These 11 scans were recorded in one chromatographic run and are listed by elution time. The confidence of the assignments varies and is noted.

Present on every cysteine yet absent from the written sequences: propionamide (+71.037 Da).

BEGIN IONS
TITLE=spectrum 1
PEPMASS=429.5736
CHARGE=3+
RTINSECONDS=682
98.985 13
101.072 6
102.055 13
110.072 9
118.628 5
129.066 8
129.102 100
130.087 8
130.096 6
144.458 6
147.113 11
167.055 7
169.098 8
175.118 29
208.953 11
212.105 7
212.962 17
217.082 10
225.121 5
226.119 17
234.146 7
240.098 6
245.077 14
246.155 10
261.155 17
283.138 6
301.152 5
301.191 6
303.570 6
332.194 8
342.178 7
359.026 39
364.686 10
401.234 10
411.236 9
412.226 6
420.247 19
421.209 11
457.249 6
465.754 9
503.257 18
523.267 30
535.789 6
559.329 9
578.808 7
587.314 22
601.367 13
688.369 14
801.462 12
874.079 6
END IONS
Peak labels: Imm-Q at 101.072 | Imm-E at 102.055 | y1 at 175.118 | y6^2 at 401.234 | y7^2 at 465.754 | y8^2 at 523.267 | y4 at 559.329 | y9-NH3^2 at 578.808 | y9^2 at 587.314 | y5 at 688.369 | y6 at 801.462
Interpretation: LKDELEQQKR
Certainty: firm
Molecular formula: C54H95N17O19; Calculated mass: 1285.6990 Da; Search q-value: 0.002; Neutral mass: 1285.699 Da; Residues the ladder does not order: Q7-K9

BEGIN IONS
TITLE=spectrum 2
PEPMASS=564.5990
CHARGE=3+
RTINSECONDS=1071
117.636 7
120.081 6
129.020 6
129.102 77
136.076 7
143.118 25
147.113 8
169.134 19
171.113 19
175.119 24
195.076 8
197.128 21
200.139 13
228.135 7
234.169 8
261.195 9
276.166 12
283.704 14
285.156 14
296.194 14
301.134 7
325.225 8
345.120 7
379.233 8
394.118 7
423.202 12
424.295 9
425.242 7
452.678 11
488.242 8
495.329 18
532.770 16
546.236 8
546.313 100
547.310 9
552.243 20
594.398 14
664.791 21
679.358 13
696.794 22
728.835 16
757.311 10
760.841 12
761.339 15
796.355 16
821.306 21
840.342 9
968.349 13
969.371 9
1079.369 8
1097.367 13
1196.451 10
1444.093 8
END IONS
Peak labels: -
Interpretation: unknown
Neutral mass: 1690.775 Da

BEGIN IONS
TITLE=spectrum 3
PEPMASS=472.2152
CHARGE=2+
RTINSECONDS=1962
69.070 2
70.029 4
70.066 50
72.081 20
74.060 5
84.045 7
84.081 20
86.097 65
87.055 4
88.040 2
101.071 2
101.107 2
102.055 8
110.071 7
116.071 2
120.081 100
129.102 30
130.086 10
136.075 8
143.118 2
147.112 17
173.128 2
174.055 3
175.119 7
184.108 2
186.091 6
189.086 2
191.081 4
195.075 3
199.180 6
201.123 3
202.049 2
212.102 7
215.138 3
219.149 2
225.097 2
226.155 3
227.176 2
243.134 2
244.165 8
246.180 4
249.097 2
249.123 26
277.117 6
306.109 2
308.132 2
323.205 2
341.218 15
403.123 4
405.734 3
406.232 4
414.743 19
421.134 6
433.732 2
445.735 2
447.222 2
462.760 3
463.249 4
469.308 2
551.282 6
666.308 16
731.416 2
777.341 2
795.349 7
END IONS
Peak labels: -
Interpretation: unidentified
Neutral mass: 942.416 Da

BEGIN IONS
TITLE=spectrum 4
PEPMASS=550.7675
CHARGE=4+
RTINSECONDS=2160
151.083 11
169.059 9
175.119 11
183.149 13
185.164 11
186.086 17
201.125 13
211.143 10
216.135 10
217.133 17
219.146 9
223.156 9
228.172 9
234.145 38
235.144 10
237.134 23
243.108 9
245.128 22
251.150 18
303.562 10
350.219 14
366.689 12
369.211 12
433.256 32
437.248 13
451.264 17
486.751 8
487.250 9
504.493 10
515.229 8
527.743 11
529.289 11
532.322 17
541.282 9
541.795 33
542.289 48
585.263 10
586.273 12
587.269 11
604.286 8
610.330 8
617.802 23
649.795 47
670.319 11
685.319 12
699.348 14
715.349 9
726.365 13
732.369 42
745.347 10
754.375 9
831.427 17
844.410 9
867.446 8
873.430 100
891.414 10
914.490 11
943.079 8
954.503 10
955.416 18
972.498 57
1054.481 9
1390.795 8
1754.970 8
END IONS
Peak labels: y2-H2O at 216.135 | y2 at 234.145 | b6^2 at 366.689 | y9^2 at 527.743 | y11-CH4SO^2 at 617.802 | y11^2 at 649.795 | y12^2 at 685.319 | b6-NH3 at 715.349 | b6 at 732.369 | b7 at 831.427 | y8 at 955.416 | y9 at 1054.481
Interpretation: KFAQEQVAPFVSKM(ox)DEDSK
Certainty: fair
Neutral mass: 2199.041 Da

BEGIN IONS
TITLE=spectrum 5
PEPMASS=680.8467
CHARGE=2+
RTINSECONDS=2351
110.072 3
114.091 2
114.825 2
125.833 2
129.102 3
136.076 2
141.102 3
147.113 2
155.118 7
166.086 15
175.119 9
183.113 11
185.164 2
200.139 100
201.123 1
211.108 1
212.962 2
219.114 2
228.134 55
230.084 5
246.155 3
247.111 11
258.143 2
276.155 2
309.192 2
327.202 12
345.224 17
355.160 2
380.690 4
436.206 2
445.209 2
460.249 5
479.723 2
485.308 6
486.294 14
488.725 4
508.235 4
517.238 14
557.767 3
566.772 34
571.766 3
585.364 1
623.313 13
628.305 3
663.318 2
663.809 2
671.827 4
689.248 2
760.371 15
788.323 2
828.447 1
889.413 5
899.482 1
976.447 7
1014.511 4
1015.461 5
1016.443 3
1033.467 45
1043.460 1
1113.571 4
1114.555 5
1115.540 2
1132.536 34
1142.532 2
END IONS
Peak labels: y1-H2O at 129.102 | y1 at 147.113 | y2-H2O at 258.143 | y2 at 276.155 | b7^2 at 380.690 | y4 at 486.294 | b7 at 760.371 | y7 at 828.447 | y8 at 899.482
Interpretation: ADM(ox)KAARDIPEK
Certainty: speculative
Neutral mass: 1359.679 Da

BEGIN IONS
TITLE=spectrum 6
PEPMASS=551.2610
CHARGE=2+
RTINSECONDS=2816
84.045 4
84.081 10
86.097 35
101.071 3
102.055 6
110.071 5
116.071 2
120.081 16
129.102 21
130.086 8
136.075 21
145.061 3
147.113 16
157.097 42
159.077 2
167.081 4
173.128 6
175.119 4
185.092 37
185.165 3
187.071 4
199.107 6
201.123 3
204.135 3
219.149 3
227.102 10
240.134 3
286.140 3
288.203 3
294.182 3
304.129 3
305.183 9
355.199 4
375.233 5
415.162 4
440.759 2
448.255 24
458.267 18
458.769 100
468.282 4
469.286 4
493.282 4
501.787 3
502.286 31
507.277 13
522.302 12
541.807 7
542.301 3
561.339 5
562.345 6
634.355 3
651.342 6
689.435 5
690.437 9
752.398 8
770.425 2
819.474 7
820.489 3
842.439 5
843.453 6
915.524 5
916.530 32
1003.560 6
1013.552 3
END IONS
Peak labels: Imm-E-H2O at 84.045 | Imm-L/I at 86.097 | a1 at 102.055 | Imm-F at 120.081 | Imm-Y at 136.075 | a2 at 159.077 | y1 at 175.119 | b2 at 187.071 | y2 at 288.203 | y3 at 375.233 | y4 at 522.302 | y5 at 651.342 | y6 at 752.398
Interpretation: EGYTEFSLR
Certainty: good
Molecular formula: C49H72N12O17; Calculated mass: 1100.5138 Da; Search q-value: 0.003; Neutral mass: 1100.507 Da; Residues the ladder does not order: E1-G2

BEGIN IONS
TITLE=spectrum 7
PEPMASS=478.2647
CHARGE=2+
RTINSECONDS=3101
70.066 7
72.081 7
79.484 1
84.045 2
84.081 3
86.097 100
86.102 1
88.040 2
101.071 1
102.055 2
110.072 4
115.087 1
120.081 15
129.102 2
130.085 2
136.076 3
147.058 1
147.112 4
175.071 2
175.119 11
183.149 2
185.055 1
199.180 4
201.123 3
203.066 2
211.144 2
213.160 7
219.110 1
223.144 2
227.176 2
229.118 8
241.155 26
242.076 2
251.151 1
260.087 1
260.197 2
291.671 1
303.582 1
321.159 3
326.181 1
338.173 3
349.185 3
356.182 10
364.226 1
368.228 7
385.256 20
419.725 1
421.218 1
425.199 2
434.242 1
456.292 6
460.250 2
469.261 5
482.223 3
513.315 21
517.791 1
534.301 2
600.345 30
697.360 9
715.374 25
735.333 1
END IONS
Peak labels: -
Interpretation: not identified
Neutral mass: 954.515 Da

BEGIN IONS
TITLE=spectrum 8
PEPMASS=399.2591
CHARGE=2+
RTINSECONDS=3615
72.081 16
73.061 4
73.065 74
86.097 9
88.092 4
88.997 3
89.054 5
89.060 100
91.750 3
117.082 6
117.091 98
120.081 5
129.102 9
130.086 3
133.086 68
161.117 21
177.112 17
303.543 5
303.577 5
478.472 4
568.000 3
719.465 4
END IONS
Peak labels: Imm-L/I at 86.097
Interpretation: KAPLRGR
Certainty: tentative
Neutral mass: 796.504 Da

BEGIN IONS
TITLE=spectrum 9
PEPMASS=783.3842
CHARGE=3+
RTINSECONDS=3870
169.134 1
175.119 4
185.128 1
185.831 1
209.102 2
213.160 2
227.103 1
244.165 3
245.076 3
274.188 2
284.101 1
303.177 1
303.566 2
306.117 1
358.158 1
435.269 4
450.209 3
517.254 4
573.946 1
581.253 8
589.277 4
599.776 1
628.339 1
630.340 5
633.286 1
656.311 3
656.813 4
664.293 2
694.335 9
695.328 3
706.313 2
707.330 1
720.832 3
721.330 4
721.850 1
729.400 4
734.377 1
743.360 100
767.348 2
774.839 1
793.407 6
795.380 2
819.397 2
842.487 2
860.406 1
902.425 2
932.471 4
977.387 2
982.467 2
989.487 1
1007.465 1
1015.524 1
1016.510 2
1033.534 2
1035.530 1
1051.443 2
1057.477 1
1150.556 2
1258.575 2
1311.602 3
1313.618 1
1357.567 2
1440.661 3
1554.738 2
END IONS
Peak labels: -
Interpretation: no peptide assigned
Neutral mass: 2347.131 Da

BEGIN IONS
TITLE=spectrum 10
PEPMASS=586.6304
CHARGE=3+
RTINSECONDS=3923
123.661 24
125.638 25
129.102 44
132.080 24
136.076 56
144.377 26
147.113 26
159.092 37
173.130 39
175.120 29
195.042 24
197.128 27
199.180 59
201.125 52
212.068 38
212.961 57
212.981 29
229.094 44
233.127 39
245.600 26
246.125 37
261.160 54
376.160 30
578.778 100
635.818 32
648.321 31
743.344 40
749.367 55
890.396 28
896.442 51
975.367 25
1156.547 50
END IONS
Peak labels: y1-H2O at 129.102 | Imm-Y at 136.076 | y1 at 147.113 | b2-NH3 at 212.068 | b2 at 229.094 | b3 at 376.160 | y9^2 at 578.778 | y5 at 648.321 | y6 at 749.367 | y7 at 896.442 | y9 at 1156.547
Interpretation: NNFLLPYFTDEEKK
Certainty: firm
Molecular formula: C82H120N18O25; Calculated mass: 1756.8672 Da; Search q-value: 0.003; Neutral mass: 1756.869 Da; Residues the ladder does not order: P6-Y7, D10-K13

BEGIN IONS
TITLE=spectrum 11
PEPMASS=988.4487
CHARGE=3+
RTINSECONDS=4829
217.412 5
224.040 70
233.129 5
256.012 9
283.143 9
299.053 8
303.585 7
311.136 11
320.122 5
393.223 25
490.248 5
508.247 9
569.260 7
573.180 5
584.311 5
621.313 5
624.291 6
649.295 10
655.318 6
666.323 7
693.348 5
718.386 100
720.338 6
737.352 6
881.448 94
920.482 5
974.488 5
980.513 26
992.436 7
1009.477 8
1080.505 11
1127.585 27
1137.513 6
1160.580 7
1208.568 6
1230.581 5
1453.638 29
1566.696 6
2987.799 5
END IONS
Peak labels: -
Interpretation: no peptide assigned
Neutral mass: 2962.324 Da

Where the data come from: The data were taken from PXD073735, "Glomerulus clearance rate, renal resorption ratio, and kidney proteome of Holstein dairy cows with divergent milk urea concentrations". Species of origin: Bos taurus. Experimental condition: strain: German Holstein; material: kidney cortex and medulla; medium: total mixed ration, 15% crude protein. Digested with trypsin. Data acquired on Q Exactive HF.